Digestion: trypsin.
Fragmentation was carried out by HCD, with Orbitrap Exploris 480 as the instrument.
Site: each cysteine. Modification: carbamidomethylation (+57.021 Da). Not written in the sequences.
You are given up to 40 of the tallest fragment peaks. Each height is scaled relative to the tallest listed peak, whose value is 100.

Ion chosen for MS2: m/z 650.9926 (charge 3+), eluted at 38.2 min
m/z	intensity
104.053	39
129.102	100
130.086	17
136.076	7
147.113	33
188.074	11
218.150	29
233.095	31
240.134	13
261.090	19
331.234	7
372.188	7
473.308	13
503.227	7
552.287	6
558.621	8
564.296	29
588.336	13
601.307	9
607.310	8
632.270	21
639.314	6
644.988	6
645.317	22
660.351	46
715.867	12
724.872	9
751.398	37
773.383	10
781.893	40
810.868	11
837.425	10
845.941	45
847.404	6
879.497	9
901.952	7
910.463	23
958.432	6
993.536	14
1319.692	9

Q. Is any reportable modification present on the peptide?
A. No.

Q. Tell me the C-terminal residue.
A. Lysine (K).

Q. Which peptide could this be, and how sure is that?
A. MEKNEPTQNKYDAALAK
Confidence in the match: 99%

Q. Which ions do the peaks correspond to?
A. 104.053 = Imm-M, 129.102 = y1-H2O, 130.086 = y1-NH3, 136.076 = Imm-Y, 147.113 = y1, 218.150 = y2, 233.095 = a2, 261.090 = b2, 331.234 = y3, 372.188 = int EKN, 473.308 = y5, 503.227 = b4, 564.296 = y15^3, 588.336 = y6, 607.310 = y16^3, 632.270 = b5, 644.988 = parent-H2O^3, 645.317 = parent-NH3^3, 660.351 = y12^2, 715.867 = y13-H2O^2, 724.872 = y13^2, 751.398 = y7, 773.383 = y14-NH3^2, 781.893 = y14^2, 810.868 = b14^2, 837.425 = y15-NH3^2, 845.941 = y15^2, 879.497 = y8, 901.952 = y16-NH3^2, 910.463 = y16^2, 958.432 = b8, 993.536 = y9, 1319.692 = y12